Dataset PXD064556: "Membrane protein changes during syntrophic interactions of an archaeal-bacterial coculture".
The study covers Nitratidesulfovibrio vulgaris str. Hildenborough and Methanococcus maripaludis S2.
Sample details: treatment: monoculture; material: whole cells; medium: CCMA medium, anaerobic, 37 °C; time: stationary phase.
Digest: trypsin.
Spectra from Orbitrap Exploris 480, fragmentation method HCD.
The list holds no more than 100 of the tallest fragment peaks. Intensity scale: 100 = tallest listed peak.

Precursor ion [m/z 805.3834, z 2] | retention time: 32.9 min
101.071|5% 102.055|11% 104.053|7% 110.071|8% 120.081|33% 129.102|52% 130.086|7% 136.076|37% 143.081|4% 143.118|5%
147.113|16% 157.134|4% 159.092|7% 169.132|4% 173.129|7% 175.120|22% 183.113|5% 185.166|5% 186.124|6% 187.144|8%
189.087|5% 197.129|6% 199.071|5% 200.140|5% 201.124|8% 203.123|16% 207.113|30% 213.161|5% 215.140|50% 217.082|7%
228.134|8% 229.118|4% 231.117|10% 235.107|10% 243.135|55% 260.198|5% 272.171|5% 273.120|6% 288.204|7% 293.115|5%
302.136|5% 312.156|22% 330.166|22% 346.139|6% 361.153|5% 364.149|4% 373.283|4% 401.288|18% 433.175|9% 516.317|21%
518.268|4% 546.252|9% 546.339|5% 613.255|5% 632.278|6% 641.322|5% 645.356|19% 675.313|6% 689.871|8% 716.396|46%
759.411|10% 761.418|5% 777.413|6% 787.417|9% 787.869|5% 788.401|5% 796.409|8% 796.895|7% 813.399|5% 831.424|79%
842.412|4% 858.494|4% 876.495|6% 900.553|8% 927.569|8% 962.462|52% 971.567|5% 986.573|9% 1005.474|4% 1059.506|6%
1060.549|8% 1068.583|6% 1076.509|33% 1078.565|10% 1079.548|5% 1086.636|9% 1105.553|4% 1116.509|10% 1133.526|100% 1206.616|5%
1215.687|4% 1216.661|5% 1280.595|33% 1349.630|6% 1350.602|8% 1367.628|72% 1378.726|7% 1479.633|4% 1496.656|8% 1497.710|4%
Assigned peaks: 102.055 imm. E; 104.053 imm. M; 120.081 imm. F; 175.120 y1; 189.087 internal ES-CO; 199.071 internal ES-H2O; 201.124 internal DI-CO; 207.113 internal SF-CO; 215.140 a2; 217.082 internal ES; 229.118 internal DI; 235.107 internal SF; 243.135 b2; 288.204 y2; 312.156 b3-H2O; 330.166 b3; 346.139 internal ESF-H2O; 364.149 internal ESF; 401.288 y3; 516.317 y4; 645.356 y5; 675.313 y12-H2O++; 716.396 y6; 831.424 y7; 962.462 y8; 1076.509 y9; 1116.509 y10-NH3; 1133.526 y10; 1280.595 y11; 1349.630 y12-H2O; 1350.602 y12-NH3; 1367.628 y12; 1479.633 y13-NH3; 1496.656 y13
Sequence: IESFGNMDAEDIIR
ID confidence: very high
Molecular formula: C68H108N18O25S; Calculated monoisotopic mass: 1608.7454 Da; Error: +4.3 ppm; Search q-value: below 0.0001; Protein: DNA-directed RNA polymerase subunit Rpo3 (rpoD, Q6LXM8); Residues: 141-154